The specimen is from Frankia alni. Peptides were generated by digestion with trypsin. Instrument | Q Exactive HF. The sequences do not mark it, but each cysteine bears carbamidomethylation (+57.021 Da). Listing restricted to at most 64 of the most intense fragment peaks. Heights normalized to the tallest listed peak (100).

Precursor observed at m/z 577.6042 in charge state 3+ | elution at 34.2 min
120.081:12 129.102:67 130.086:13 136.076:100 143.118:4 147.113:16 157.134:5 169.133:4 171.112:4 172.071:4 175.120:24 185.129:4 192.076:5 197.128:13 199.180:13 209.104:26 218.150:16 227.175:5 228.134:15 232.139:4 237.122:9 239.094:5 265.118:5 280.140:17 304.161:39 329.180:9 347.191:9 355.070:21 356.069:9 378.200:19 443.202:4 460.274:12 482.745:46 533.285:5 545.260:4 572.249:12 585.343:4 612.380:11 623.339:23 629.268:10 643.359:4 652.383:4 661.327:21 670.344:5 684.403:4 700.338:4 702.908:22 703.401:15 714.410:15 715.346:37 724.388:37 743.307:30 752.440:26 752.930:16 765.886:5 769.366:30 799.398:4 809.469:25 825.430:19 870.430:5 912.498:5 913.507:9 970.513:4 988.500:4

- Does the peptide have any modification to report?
  No, none to report.

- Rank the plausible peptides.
  AHAYEGNYTTYLEAK, probability 0.99

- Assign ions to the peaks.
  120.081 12 ?
129.102 67 y1-H2O
130.086 13 y1-NH3
136.076 100 imm(Y)
143.118 4 ?
147.113 16 y1
157.134 5 ?
169.133 4 ?
171.112 4 ?
172.071 4 ?
175.120 24 ?
185.129 4 ?
192.076 5 ?
197.128 13 ?
199.180 13 ?
209.104 26 b2
218.150 16 y2
227.175 5 ?
228.134 15 ?
232.139 4 ?
237.122 9 ?
239.094 5 ?
265.118 5 ?
280.140 17 b3
304.161 39 ?
329.180 9 y3-H2O
347.191 9 y3
355.070 21 ?
356.069 9 ?
378.200 19 int. TYL
443.202 4 b4
460.274 12 y4
482.745 46 ?
533.285 5 ?
545.260 4 ?
572.249 12 b5
585.343 4 ?
612.380 11 ?
623.339 23 y5
629.268 10 b6
643.359 4 ?
652.383 4 ?
661.327 21 ?
670.344 5 ?
684.403 4 ?
700.338 4 ?
702.908 22 ?
703.401 15 ?
714.410 15 ?
715.346 37 ?
724.388 37 y6
743.307 30 b7
752.440 26 ?
752.930 16 ?
765.886 5 ?
769.366 30 ?
799.398 4 ?
809.469 25 ?
825.430 19 y7
870.430 5 ?
912.498 5 ?
913.507 9 ?
970.513 4 ?
988.500 4 y8

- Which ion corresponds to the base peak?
  The signal at m/z 136.076 is annotated imm(Y): the immonium ion of tyrosine.

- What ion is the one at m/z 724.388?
  The ion y6 accounts for m/z 724.388: the last 6 residues (TYLEAK), charge 1+.

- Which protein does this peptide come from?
  Energy-dependent translational throttle protein EttA (ettA, Q0RPN7), residues 236 to 250.